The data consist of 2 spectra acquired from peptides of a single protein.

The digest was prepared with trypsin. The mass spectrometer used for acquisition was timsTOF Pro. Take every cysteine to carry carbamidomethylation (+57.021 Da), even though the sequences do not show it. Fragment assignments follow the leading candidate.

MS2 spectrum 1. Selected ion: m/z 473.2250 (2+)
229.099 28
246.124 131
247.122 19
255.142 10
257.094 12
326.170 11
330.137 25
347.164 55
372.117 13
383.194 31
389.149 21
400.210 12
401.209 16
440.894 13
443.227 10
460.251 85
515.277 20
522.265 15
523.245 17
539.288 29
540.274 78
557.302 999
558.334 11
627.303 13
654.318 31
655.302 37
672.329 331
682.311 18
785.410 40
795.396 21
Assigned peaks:
y3 347.164
y4 460.251
y5 557.302
y6 672.329
y7 785.410
b3 389.149
y3-NH3 330.137
y4-NH3 443.227
y5-H2O 539.288
y5-NH3 540.274
y6-H2O 654.318
y6-NH3 655.302
a2 246.124
internal-IDP 326.170
Candidate sequences:
  CIDPIGDR (confidence 99%)

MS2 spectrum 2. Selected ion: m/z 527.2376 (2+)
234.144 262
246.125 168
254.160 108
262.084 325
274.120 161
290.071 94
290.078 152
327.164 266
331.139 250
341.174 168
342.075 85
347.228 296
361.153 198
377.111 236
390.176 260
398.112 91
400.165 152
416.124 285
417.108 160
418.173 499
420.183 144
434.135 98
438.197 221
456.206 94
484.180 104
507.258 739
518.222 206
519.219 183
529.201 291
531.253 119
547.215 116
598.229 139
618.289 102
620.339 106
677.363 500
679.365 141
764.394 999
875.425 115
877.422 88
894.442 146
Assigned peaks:
y2 234.144
y3 347.228
y4 507.258
y5 620.339
y6 677.363
y7 764.394
b2 290.078
b3 377.111
b4 434.135
b5 547.215
y8-H2O 875.425
b4-H2O 416.124
b5-H2O 529.201
a2 262.084
a5 519.219
internal-IC-CO 246.125
internal-IC 274.120
internal-CIS 361.153
internal-SGIC 418.173
Candidate sequences:
  CESGICISK (confidence 99%)

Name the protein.
Complement component C9 (c9, A0A6P6K562, Carassius auratus).

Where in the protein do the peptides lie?
CIDPIGDR (79-86), CESGICISK (110-118).

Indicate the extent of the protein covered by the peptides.
Coverage = 17/655 residues = 3%.